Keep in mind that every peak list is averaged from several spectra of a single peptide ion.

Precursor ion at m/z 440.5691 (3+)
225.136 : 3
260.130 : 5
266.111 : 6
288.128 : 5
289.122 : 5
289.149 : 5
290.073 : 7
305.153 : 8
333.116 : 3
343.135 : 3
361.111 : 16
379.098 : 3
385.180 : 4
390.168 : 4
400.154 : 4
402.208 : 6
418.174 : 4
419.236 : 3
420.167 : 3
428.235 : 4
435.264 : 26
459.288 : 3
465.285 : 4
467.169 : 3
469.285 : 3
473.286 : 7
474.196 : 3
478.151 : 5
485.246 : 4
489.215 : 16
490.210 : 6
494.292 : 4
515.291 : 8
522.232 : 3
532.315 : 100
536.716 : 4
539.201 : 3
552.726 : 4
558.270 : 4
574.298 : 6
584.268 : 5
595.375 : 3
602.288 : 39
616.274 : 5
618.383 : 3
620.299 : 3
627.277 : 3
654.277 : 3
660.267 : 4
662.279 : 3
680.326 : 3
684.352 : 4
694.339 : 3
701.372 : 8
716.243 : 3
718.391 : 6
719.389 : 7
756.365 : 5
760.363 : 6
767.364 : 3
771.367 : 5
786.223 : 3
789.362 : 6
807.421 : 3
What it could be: {"KC(cam)EALWPIFR": "secure"}
Modifications: carbamidomethylation on C2; Monoisotopic mass: 1318.6856 Da; Intensity explained: 54%
Peak annotations:
532.315	y4
602.288	b5
435.264	y3
361.111	int. C(cam)EA
515.291	y4-17
701.372	y5-17
305.153	y2-17
290.073	int. C(cam)E
574.298	a5
718.391	y5
584.268	b5-18
390.168	a3
400.154	b3-18
418.174	b3
474.196	int. C(cam)EAL

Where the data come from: Organism(s): Zea mays. The fragments were produced by CID.